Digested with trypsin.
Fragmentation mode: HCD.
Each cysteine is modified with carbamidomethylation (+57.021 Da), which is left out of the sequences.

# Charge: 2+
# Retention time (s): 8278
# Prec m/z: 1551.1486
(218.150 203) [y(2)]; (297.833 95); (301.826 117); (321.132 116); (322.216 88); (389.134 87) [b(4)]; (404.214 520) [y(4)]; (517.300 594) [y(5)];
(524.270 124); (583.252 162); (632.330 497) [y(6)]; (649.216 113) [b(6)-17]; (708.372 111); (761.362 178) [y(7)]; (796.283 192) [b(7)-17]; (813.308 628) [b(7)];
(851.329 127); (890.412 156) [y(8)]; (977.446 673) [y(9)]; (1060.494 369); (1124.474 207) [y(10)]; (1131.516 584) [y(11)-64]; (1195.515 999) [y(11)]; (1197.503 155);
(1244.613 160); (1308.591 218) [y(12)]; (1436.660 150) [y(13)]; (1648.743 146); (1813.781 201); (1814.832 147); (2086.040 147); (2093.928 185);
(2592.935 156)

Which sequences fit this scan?
DDTGYNFMSQETFEQIAM[Oxidation]SEEDLGEAK
Posterior probability: 99%
Alternatives: none found

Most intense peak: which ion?
m/z 1195.515 corresponds to y(11), i.e. the last 11 residues (AMSEEDLGEAK), charge 1+.